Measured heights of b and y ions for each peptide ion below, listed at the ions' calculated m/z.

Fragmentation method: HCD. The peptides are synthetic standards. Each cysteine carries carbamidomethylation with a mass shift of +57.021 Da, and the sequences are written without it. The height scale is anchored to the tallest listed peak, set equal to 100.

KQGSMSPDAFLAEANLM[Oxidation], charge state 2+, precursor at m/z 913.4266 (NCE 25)
Mz 166.05, intensity 44.0, assignment y1; Mz 257.16, intensity 3.0, assignment b2; Mz 279.14, intensity 85.0, assignment y2; Mz 393.18, intensity 39.0, assignment y3; Mz 401.21, intensity 3.0, assignment b4;
Mz 464.22, intensity 35.0, assignment y4; Mz 525.24, intensity 5.0, assignment b10^2; Mz 532.25, intensity 16.0, assignment b5; Mz 581.78, intensity 8.0, assignment b11^2; Mz 593.26, intensity 22.0, assignment y5;
Mz 617.30, intensity 14.0, assignment b12^2; Mz 619.29, intensity 36.0, assignment b6; Mz 664.30, intensity 27.0, assignment y6; Mz 681.82, intensity 31.0, assignment b13^2; Mz 716.34, intensity 2.0, assignment b7;
Mz 717.34, intensity 30.0, assignment b14^2; Mz 774.36, intensity 39.0, assignment b15^2; Mz 777.38, intensity 20.0, assignment y7; Mz 830.90, intensity 100.0, assignment b16^2; Mz 902.40, intensity 26.0, assignment b9;
Mz 924.45, intensity 8.0, assignment y8; Mz 995.49, intensity 2.0, assignment y9; Mz 1049.47, intensity 37.0, assignment b10; Mz 1162.56, intensity 49.0, assignment b11; Mz 1207.57, intensity 14.0, assignment y11;
Mz 1233.59, intensity 37.0, assignment b12; Mz 1294.60, intensity 4.0, assignment y12; Mz 1362.64, intensity 25.0, assignment b13; Mz 1433.67, intensity 19.0, assignment b14; Mz 1547.72, intensity 10.0, assignment b15;
Mz 1660.80, intensity 2.0, assignment b16

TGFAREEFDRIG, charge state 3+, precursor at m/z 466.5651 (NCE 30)
Mz 159.08, intensity 10.0, assignment b2; Mz 345.22, intensity 6.0, assignment y3; Mz 460.25, intensity 4.0, assignment y4; Mz 511.26, intensity 5.0, assignment y8^2; Mz 546.78, intensity 37.0, assignment y9^2;
Mz 605.29, intensity 1.0, assignment b10^2; Mz 607.32, intensity 5.0, assignment y5; Mz 620.31, intensity 66.0, assignment y10^2; Mz 648.82, intensity 100.0, assignment y11^2; Mz 662.33, intensity 1.0, assignment b6;
Mz 736.36, intensity 1.0, assignment y6; Mz 865.41, intensity 2.0, assignment y7

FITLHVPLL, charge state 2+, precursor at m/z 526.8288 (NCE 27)
Mz 132.10, intensity 52.0, assignment y1; Mz 245.19, intensity 13.0, assignment y2; Mz 261.16, intensity 56.0, assignment b2; Mz 342.24, intensity 44.0, assignment y3; Mz 356.21, intensity 12.0, assignment b6^2;
Mz 362.21, intensity 8.0, assignment b3; Mz 396.75, intensity 1.0, assignment y7^2; Mz 404.74, intensity 35.0, assignment b7^2; Mz 441.31, intensity 12.0, assignment y4; Mz 453.29, intensity 2.0, assignment y8^2;
Mz 461.28, intensity 12.0, assignment b8^2; Mz 578.37, intensity 10.0, assignment y5; Mz 612.35, intensity 20.0, assignment b5; Mz 691.45, intensity 7.0, assignment y6; Mz 711.42, intensity 80.0, assignment b6;
Mz 792.50, intensity 100.0, assignment y7; Mz 808.47, intensity 22.0, assignment b7; Mz 905.58, intensity 9.0, assignment y8; Mz 921.56, intensity 51.0, assignment b8

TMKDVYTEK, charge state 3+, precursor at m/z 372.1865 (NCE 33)
Mz 147.11, intensity 100.0, assignment y1; Mz 181.10, intensity 2.0, assignment b3^2; Mz 189.11, intensity 2.0, assignment y3^2; Mz 233.10, intensity 8.0, assignment b2; Mz 238.61, intensity 4.0, assignment b4^2;
Mz 270.64, intensity 3.0, assignment y4^2; Mz 276.16, intensity 34.0, assignment y2; Mz 361.19, intensity 4.0, assignment b3; Mz 377.20, intensity 93.0, assignment y3; Mz 441.73, intensity 10.0, assignment y7^2;
Mz 476.22, intensity 42.0, assignment b4; Mz 540.27, intensity 35.0, assignment y4; Mz 575.29, intensity 21.0, assignment b5; Mz 639.33, intensity 11.0, assignment y5; Mz 738.35, intensity 2.0, assignment b6;
Mz 754.36, intensity 31.0, assignment y6; Mz 882.46, intensity 7.0, assignment y7

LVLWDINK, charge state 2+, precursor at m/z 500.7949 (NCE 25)
Mz 147.11, intensity 1.0, assignment y1; Mz 213.16, intensity 62.0, assignment b2; Mz 261.16, intensity 6.0, assignment y2; Mz 326.24, intensity 6.0, assignment b3; Mz 374.24, intensity 5.0, assignment y3;
Mz 394.72, intensity 20.0, assignment y6^2; Mz 444.25, intensity 1.0, assignment y7^2; Mz 489.27, intensity 12.0, assignment y4; Mz 675.35, intensity 33.0, assignment y5; Mz 788.43, intensity 100.0, assignment y6;
Mz 887.50, intensity 8.0, assignment y7

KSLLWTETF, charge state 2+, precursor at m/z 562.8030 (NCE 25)
Mz 166.09, intensity 100.0, assignment y1; Mz 216.13, intensity 2.0, assignment b2; Mz 267.13, intensity 100.0, assignment y2; Mz 329.22, intensity 9.0, assignment b3; Mz 396.18, intensity 8.0, assignment y3;
Mz 429.74, intensity 3.0, assignment b7^2; Mz 442.30, intensity 38.0, assignment b4; Mz 480.26, intensity 12.0, assignment b8^2; Mz 497.22, intensity 21.0, assignment y4; Mz 628.38, intensity 60.0, assignment b5;
Mz 683.30, intensity 19.0, assignment y5; Mz 729.43, intensity 20.0, assignment b6; Mz 796.39, intensity 3.0, assignment y6; Mz 858.47, intensity 99.0, assignment b7; Mz 959.52, intensity 99.0, assignment b8

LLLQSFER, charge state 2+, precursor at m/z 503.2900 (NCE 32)
Mz 175.12, intensity 12.0, assignment y1; Mz 227.18, intensity 49.0, assignment b2; Mz 304.16, intensity 2.0, assignment y2; Mz 333.66, intensity 1.0, assignment y5^2; Mz 340.26, intensity 3.0, assignment b3;
Mz 390.21, intensity 4.0, assignment y6^2; Mz 451.23, intensity 6.0, assignment y3; Mz 538.26, intensity 42.0, assignment y4; Mz 666.32, intensity 52.0, assignment y5; Mz 779.40, intensity 100.0, assignment y6;
Mz 892.49, intensity 16.0, assignment y7

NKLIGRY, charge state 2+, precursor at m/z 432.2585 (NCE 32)
Mz 182.08, intensity 6.0, assignment y1; Mz 243.15, intensity 15.0, assignment b2; Mz 338.18, intensity 2.0, assignment y2; Mz 356.23, intensity 13.0, assignment b3; Mz 375.24, intensity 8.0, assignment y6^2;
Mz 395.20, intensity 21.0, assignment y3; Mz 469.31, intensity 2.0, assignment b4; Mz 508.29, intensity 79.0, assignment y4; Mz 621.37, intensity 100.0, assignment y5; Mz 749.47, intensity 4.0, assignment y6

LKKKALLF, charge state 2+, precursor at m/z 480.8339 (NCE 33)
Mz 166.09, intensity 81.0, assignment y1; Mz 242.19, intensity 20.0, assignment b2; Mz 279.17, intensity 25.0, assignment y2; Mz 341.75, intensity 34.0, assignment b6^2; Mz 370.28, intensity 11.0, assignment b3;
Mz 398.29, intensity 92.0, assignment b7^2; Mz 424.29, intensity 43.0, assignment y7^2; Mz 498.38, intensity 5.0, assignment b4; Mz 569.41, intensity 18.0, assignment b5; Mz 591.39, intensity 21.0, assignment y5;
Mz 682.50, intensity 75.0, assignment b6; Mz 719.48, intensity 100.0, assignment y6; Mz 795.58, intensity 27.0, assignment b7; Mz 847.58, intensity 18.0, assignment y7

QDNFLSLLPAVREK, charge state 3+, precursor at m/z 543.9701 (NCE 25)
Mz 147.11, intensity 1.0, assignment y1; Mz 244.09, intensity 3.0, assignment b2; Mz 350.21, intensity 64.0, assignment y6^2; Mz 358.14, intensity 1.0, assignment b3; Mz 406.75, intensity 12.0, assignment y7^2;
Mz 463.30, intensity 5.0, assignment y8^2; Mz 505.20, intensity 2.0, assignment b4; Mz 506.81, intensity 39.0, assignment y9^2; Mz 531.32, intensity 3.0, assignment y4; Mz 563.35, intensity 35.0, assignment y10^2;
Mz 602.36, intensity 5.0, assignment y5; Mz 618.29, intensity 2.0, assignment b5; Mz 636.89, intensity 8.0, assignment y11^2; Mz 693.91, intensity 10.0, assignment y12^2; Mz 699.41, intensity 100.0, assignment y6;
Mz 705.32, intensity 6.0, assignment b6; Mz 751.42, intensity 7.0, assignment y13^2; Mz 812.50, intensity 5.0, assignment y7; Mz 818.40, intensity 11.0, assignment b7; Mz 931.49, intensity 1.0, assignment b8;
Mz 1012.61, intensity 1.0, assignment y9